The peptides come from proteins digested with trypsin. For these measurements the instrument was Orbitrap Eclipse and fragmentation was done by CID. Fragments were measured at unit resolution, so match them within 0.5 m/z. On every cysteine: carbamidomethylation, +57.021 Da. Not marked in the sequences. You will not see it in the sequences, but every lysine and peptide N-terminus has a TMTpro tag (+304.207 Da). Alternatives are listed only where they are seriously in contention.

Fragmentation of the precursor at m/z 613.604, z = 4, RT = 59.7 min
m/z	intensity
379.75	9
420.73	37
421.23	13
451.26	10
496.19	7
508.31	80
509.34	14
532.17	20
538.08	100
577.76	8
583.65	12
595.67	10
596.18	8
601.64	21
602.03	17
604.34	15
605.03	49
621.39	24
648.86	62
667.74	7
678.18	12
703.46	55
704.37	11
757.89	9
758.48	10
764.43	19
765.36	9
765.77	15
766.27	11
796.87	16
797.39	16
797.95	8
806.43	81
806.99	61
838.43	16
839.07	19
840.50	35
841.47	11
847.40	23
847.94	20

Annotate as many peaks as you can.
379.75 -> y4 2+, 420.73 -> b5 2+, 451.26 -> y1, 508.31 -> y2, 509.34 -> y2 isotope, 538.08 -> y13 3+, 604.34 -> b3, 621.39 -> y3, 648.86 -> b16 3+, 667.74 -> b17 3+, 703.46 -> b4, 704.37 -> b4 isotope, 757.89 -> y12 2+, 758.48 -> y4, 796.87 -> b13 2+, 806.43 -> y13 2+, 838.43 -> b14-H2O 2+, 840.50 -> b5, 847.40 -> b14 2+

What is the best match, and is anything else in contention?
  DAIVHPGTQLQGATHLGK, probability 99%

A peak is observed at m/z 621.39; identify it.
For m/z 621.39, the assignment is y3: the last 3 residues (LGK), charge 1+.

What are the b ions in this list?
b3, b4, b5, b13, b14, b16 and b17.

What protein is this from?
Bifunctional protein GlmU (glmU, A0A291Q9N7), residues 261 to 278.

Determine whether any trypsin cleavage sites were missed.
No, none.